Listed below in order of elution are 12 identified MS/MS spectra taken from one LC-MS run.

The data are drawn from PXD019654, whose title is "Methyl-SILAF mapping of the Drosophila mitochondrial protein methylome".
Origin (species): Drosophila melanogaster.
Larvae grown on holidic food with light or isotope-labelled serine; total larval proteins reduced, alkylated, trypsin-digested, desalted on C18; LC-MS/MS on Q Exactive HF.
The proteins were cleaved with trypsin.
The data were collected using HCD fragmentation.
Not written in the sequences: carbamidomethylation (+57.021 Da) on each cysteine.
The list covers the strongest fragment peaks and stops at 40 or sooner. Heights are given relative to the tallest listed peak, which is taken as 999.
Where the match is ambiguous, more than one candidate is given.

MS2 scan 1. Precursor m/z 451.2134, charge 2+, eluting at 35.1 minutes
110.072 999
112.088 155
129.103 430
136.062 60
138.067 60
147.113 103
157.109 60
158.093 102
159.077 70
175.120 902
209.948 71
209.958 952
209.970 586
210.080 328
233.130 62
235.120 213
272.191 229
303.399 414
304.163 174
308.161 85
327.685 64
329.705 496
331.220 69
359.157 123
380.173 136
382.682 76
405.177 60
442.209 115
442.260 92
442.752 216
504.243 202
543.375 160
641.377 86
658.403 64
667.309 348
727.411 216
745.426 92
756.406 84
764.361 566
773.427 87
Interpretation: HPYAEER
Certainty: firm
PTMs: none
Calculated mass: 900.4090 Da
Mass error: +3.6 ppm
Taxon: Drosophila melanogaster
Order taken from the database: A4-E5
Labelled peaks:
mz,ion
110.072,immonium H
112.088,immonium R-NH3
157.109,y1-H2O
158.093,y1-NH3
175.120,y1
235.120,b2
304.163,y2
380.173,b3-H2O
382.682,y6++
442.209,p-H2O++
504.243,y4
667.309,y5
764.361,y6

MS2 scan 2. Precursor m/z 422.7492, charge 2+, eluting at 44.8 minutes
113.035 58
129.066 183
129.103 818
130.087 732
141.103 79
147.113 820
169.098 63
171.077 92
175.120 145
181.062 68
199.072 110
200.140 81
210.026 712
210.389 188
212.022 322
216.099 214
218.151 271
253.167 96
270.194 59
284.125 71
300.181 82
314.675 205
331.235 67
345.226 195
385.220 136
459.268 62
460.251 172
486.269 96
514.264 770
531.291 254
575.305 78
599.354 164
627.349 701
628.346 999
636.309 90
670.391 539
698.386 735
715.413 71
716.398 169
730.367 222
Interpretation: IRDELAK
Certainty: good
PTMs: none
Calculated mass: 843.4814 Da
Mass error: +2.9 ppm
Taxon: Drosophila melanogaster
Order taken from the database: I1-R2
Labelled peaks:
mz,ion
129.103,y1-H2O
130.087,y1-NH3
147.113,y1
200.140,y2-H2O
218.151,y2
253.167,b2-NH3
270.194,b2
331.235,y3
385.220,b3
486.269,a4
514.264,b4
575.305,y5
599.354,a5
627.349,b5
670.391,a6
698.386,b6
Probable co-eluting peptide: TNPADVAR (2+), giving y1 175.120, b2 216.099, y3 345.226, y4 460.251, y5 531.291, y6 628.346

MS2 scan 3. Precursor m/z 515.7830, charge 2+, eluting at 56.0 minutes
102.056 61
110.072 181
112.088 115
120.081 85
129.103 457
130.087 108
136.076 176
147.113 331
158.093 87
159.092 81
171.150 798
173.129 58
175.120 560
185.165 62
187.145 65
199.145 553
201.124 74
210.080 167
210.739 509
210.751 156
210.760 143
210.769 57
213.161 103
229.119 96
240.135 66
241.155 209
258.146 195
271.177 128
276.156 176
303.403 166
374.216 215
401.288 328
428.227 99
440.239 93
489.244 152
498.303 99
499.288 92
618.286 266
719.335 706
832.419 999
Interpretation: VVITEDAQR
Certainty: firm
PTMs: none
Calculated mass: 1029.5455 Da
Mass error: +5.8 ppm
Taxon: Drosophila melanogaster
Order taken from the database: A7-Q8
Labelled peaks:
mz,ion
102.056,immonium E
112.088,immonium R-NH3
158.093,y1-NH3
171.150,a2
175.120,y1
185.165,int(VI-CO)
199.145,b2
213.161,int(VI)
374.216,y3
489.244,y4
618.286,y5
719.335,y6
832.419,y7

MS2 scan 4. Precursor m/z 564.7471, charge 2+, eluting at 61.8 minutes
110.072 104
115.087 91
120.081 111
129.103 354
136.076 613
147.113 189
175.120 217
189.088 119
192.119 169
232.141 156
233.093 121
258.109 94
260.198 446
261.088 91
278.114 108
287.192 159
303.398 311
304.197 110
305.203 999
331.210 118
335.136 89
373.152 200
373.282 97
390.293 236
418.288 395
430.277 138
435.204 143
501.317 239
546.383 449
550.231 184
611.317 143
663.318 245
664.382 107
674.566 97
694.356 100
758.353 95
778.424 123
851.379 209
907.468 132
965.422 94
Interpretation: YNGMIDCAGK
Certainty: firm
PTMs: only the fixed ones
Calculated mass: 1127.4740 Da
Mass error: +5.0 ppm
Taxon: Drosophila melanogaster
Order taken from the database: C7-G9
Labelled peaks:
mz,ion
129.103,y1-H2O
136.076,immonium Y
147.113,y1
261.088,b2-NH3
278.114,b2
335.136,b3
435.204,y4
550.231,y5
663.318,y6
851.379,y8
965.422,y9

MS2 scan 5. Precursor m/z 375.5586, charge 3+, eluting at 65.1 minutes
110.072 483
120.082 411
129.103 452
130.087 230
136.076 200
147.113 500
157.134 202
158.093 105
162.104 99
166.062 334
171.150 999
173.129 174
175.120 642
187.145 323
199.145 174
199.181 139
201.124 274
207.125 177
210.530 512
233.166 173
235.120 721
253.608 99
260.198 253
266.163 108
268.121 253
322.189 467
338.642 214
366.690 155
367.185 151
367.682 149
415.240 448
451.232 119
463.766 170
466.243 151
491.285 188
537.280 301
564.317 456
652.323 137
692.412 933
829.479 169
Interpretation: VVPHKLEFR
Certainty: firm
PTMs: none
Calculated mass: 1123.6502 Da
Mass error: +3.3 ppm
Taxon: Drosophila melanogaster
Order taken from the database: none
Labelled peaks:
mz,ion
110.072,immonium H
120.082,immonium F
158.093,y1-NH3
171.150,a2
175.120,y1
199.145,b2
207.125,int(PH-CO)
235.120,int(PH)
266.163,int(HK)
322.189,y2
415.240,y6++
451.232,y3
463.766,y7++
564.317,y4
692.412,y5
829.479,y6

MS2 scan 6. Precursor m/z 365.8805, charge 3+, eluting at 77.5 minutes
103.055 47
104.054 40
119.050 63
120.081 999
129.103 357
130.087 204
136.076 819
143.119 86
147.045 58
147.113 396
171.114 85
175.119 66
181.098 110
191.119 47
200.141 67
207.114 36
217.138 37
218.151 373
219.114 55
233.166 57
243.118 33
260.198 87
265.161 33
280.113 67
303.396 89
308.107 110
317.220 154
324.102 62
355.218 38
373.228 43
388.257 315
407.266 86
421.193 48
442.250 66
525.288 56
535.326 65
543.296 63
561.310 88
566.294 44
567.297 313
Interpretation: KMLSTFAVAK
Certainty: firm
PTMs: none
Calculated mass: 1094.6158 Da
Mass error: +3.5 ppm
Order taken from the database: K1-L3, S4-T5
Labelled peaks:
mz,ion
104.054,immonium M
120.081,immonium F
129.103,y1-H2O
130.087,y1-NH3
143.119,int(AV-CO)
147.113,y1
171.114,int(AV)
191.119,int(FA-CO)
200.141,y2-H2O
218.151,y2
219.114,int(FA)
243.118,b2-NH3
317.220,y3
355.218,b3-H2O
373.228,b3
388.257,y4
442.250,b4-H2O
535.326,y5
543.296,b5-H2O
561.310,b5

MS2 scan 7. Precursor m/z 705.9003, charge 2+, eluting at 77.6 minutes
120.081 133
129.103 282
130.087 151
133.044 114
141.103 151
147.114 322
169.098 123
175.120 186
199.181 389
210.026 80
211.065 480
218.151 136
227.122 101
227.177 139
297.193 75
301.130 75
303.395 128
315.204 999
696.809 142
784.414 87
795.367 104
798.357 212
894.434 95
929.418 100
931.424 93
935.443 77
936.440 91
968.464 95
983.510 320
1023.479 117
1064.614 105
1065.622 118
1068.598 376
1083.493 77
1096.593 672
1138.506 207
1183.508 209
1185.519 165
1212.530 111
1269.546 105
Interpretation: LRQWAEQALPAK
Certainty: good
PTMs: none
Calculated mass: 1409.7779 Da
Mass error: +5.7 ppm
Order taken from the database: L1-E6, Q7-A8
Labelled peaks:
mz,ion
129.103,y1-H2O
130.087,y1-NH3
147.114,y1
218.151,y2
297.193,y3-H2O
315.204,y3
784.414,b6
983.510,b8
1068.598,a9
1096.593,b9
Probable co-eluting peptide: VTEDGINCTFTR (2+), giving y1 175.120, y6 798.357, y8 968.464, y9 1083.493, y10 1212.530

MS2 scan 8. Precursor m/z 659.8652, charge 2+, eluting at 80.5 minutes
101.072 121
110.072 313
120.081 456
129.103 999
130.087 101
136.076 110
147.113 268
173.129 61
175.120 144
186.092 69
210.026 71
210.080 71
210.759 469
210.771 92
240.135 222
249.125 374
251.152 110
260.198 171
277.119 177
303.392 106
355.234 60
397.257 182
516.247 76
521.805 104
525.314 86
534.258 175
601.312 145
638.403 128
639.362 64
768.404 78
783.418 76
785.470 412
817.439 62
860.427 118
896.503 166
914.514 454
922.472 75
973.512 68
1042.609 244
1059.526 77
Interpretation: FEKEFLQHIK
Certainty: firm
PTMs: none
Calculated mass: 1317.7081 Da
Mass error: +5.9 ppm
Taxon: Drosophila melanogaster
Order taken from the database: F1-E2
Labelled peaks:
mz,ion
101.072,immonium Q
110.072,immonium H
120.081,immonium F
129.103,y1-H2O
130.087,y1-NH3
147.113,y1
249.125,a2
251.152,int(HI)
260.198,y2
277.119,b2
397.257,y3
516.247,b4-H2O
521.805,y8++
525.314,y4
534.258,b4
638.403,y5
785.470,y6
896.503,y7-H2O
914.514,y7
922.472,b7
1042.609,y8
1059.526,b8

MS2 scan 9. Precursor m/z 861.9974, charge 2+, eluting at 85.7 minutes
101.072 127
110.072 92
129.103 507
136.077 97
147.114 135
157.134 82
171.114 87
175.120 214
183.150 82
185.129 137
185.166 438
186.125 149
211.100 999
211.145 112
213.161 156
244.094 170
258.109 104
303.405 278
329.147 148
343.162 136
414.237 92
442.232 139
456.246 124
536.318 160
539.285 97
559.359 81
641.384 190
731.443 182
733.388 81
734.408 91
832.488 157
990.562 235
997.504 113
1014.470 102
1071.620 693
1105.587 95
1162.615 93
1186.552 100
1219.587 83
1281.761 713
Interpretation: IAAGEPLPLKQSEITR
Certainty: good
PTMs: none
Calculated mass: 1721.9676 Da
Mass error: +7.3 ppm
Taxon: Drosophila melanogaster
Order taken from the database: I1-A2, A3-E5, P8-K10, Q11-T15
Labelled peaks:
mz,ion
101.072,immonium Q
157.134,a2
175.120,y1
185.129,b2
258.109,int(AGE)
329.147,int(AAGE)
414.237,a5
442.232,b5
536.318,y9++
539.285,b6
641.384,y11++
733.388,y6
1071.620,y9
1281.761,y11

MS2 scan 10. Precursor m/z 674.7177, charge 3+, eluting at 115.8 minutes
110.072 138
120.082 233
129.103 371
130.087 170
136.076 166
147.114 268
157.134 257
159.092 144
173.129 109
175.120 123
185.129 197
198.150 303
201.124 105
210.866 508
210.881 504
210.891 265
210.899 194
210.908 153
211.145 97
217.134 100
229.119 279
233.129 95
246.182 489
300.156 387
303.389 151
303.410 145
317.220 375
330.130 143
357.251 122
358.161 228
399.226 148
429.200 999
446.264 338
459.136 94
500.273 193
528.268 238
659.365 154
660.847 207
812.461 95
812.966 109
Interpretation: ALDVPLIVTEHYPEKLGK
Certainty: good
PTMs: none
Calculated mass: 2021.1197 Da
Mass error: +5.7 ppm
Taxon: Drosophila melanogaster
Order taken from the database: A1-L2, P5-K15, L16-G17
Labelled peaks:
mz,ion
110.072,immonium H
129.103,y1-H2O
130.087,y1-NH3
136.076,immonium Y
147.114,y1
157.134,a2
185.129,b2
300.156,b3
317.220,y3
399.226,b4
812.461,y14++
812.966,y14++ iso1

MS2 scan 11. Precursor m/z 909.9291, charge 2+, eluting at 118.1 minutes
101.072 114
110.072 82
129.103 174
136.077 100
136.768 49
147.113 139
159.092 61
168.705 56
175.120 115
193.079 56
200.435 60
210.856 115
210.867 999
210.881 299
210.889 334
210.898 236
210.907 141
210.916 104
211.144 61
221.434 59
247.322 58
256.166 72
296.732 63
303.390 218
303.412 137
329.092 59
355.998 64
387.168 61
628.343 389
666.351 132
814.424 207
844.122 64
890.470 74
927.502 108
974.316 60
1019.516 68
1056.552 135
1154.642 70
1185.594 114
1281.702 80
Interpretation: EGCSSLEEIWPGAEVR
Certainty: good
PTMs: only the fixed ones
Calculated mass: 1817.8254 Da
Mass error: +10.0 ppm
Taxon: Drosophila melanogaster
Order taken from the database: E1-L6, P11-V15
Labelled peaks:
mz,ion
159.092,immonium W
175.120,y1
329.092,b3-H2O
628.343,y6
814.424,y7
927.502,y8
1056.552,y9
1185.594,y10

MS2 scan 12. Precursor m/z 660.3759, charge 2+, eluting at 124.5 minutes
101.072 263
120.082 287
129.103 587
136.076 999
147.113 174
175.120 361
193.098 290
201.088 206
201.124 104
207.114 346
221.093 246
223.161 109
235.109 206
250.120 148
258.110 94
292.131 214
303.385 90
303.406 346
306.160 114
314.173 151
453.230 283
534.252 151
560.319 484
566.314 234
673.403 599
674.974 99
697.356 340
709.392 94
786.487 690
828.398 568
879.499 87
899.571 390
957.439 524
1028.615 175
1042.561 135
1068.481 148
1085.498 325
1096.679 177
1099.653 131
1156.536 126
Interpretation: GYAELLISNAIR
Certainty: firm
PTMs: none
Calculated mass: 1318.7245 Da
Mass error: +9.7 ppm
Taxon: Drosophila melanogaster
Order taken from the database: G1-Y2, S8-I11
Labelled peaks:
mz,ion
136.076,immonium Y
175.120,y1
193.098,a2
201.088,int(AE)
201.124,int(IS)
221.093,b2
292.131,b3
314.173,int(AEL)
560.319,y5
673.403,y6
786.487,y7
899.571,y8
1028.615,y9
1099.653,y10
Probable co-eluting peptide: YAQEMMLFMR (2+), giving b2 235.109, y2 306.160, y3 453.230, y4 566.314, y5 697.356, y6 828.398, y7 957.439, y8 1085.498, y9 1156.536